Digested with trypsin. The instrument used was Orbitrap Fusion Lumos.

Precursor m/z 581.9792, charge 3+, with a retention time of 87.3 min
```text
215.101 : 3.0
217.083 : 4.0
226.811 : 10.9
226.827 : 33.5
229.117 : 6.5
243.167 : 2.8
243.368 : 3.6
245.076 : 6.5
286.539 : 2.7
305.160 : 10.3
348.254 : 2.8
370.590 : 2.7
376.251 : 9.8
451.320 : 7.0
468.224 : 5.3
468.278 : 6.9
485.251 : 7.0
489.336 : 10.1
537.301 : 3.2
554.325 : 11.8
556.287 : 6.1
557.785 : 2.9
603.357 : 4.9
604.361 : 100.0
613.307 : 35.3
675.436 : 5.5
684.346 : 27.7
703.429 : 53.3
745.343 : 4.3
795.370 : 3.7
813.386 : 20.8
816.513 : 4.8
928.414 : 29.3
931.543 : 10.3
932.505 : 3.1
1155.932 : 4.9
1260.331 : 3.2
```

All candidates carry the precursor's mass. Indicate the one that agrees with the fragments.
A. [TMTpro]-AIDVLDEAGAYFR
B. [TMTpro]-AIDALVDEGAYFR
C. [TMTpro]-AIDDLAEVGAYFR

Best fit: A

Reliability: high
Assignments: 604.361 b(3); 703.429 b(4); 613.307 y(5); 928.414 y(8); 684.346 y(6); 813.386 y(7); 931.543 b(6); 305.160 y(2)-NH3; 489.336 b(2); 376.251 b(1); 485.251 y(3); 245.076 int. DE; 229.117 int. ID; 556.287 y(4); 675.436 a(4); 468.224 y(3)-NH3; 816.513 b(5); 217.083 int. DE-CO; 795.370 y(7)-H2O; 215.101 int. DV; 348.254 a(1)